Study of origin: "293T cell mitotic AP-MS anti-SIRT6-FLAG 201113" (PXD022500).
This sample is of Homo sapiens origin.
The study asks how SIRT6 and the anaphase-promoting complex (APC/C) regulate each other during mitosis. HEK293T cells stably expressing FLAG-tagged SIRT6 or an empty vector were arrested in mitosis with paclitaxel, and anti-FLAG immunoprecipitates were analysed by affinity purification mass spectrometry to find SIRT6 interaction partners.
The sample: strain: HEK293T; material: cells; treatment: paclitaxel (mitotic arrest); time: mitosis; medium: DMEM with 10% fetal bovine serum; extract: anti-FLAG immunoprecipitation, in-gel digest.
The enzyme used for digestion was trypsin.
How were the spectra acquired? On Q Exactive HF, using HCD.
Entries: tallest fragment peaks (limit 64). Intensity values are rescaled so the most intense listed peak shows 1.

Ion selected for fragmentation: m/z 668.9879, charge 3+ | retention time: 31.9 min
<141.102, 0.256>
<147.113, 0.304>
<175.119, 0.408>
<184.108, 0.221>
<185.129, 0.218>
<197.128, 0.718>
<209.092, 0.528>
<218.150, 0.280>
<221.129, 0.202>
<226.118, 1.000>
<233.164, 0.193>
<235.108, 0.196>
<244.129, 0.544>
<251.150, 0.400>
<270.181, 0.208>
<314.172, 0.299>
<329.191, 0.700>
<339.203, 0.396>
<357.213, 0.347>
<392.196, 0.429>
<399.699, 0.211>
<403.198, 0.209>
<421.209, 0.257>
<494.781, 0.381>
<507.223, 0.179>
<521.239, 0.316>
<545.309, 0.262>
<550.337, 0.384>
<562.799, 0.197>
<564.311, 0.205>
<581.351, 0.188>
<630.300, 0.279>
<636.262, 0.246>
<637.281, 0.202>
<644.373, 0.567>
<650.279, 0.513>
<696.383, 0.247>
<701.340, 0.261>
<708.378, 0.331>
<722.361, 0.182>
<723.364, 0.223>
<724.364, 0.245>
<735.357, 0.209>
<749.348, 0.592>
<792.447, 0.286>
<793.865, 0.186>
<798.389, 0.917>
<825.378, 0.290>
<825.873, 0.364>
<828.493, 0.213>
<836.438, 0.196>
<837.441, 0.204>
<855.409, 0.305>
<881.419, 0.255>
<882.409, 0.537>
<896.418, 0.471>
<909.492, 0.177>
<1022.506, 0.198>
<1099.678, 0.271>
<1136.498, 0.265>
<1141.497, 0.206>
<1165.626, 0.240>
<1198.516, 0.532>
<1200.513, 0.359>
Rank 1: DKLAELHGNMFVEEC[Propionamide]AK (confidence 0.90)
Modifications: propionamide on C15
Molecular formula: C86H137N23O28S2
Calculated mass: 2003.9445 Da
Precursor mass error: -1.3 ppm
Explained intensity: 31%
Cleavages seen: 11 of 16
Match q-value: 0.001
From protein: NAD-dependent protein deacylase sirtuin-6 (SIRT6, Q8N6T7)
Position in protein: 127-143
Species: Homo sapiens
Precursor neutral mass: 2003.942 Da
Order taken from the database: D1-K2, A4-H7, N9-M10
Labelled peaks: [(147.113, "y1"), (218.150, "y2"), (226.118, "b2-H2O"), (244.129, "b2"), (314.172, "LAE internal"), (339.203, "b3-H2O"), (357.213, "b3"), (392.196, "y3"), (507.223, "MFVE internal"), (521.239, "y4"), (650.279, "y5"), (749.348, "y6"), (881.419, "y15++"), (896.418, "y7"), (1141.497, "y9"), (1198.516, "y10")]